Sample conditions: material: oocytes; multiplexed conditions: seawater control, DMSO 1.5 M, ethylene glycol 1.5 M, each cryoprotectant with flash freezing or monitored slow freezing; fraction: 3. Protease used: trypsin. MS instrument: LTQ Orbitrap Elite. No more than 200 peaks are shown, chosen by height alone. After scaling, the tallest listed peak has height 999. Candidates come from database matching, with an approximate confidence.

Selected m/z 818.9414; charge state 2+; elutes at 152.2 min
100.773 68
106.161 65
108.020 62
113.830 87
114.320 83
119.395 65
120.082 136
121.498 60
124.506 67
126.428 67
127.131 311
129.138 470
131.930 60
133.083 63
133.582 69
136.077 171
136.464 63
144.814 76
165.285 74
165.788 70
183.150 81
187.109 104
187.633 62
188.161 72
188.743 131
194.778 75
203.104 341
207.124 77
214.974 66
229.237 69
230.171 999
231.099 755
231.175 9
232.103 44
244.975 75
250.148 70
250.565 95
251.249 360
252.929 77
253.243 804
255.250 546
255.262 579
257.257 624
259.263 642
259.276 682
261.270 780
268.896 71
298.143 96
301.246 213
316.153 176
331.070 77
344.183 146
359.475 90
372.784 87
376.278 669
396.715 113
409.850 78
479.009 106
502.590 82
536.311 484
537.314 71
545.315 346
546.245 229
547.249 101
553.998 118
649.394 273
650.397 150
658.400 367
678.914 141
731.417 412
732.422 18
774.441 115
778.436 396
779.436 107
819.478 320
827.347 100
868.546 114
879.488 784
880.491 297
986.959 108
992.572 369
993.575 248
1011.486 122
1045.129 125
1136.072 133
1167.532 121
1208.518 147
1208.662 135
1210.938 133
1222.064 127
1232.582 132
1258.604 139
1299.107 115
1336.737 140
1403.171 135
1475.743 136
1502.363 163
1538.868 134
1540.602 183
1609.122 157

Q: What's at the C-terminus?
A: Lysine [K].

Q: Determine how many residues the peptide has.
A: Residue count: 12.

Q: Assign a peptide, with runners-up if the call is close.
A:
  TELSDVLTEIC(cam)K(tmt) (0.90)

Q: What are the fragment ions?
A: 376.28 = y1, 536.31 = y2, 649.39 = y3, 778.44 = y4, 879.49 = y5, 992.57 = y6, 231.10 = b2, 344.18 = b3, 546.25 = b5, 203.10 = a2, 298.14 = int LSD-18, 316.15 = int LSD, 230.17 = cleaved tag, 127.13 = tag reporter, 129.14 = tag reporter, 231.18 = cleaved tag M+1, 232.10 = b2 M+1, 537.31 = y2 M+1, 547.25 = b5 M+1, 650.40 = y3 M+1, 779.44 = y4 M+1, 880.49 = y5 M+1, 993.58 = y6 M+1

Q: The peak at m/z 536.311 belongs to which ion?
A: The ion y2 gives the peak at m/z 536.311; it corresponds to the last 2 residues (CK), charge 1+.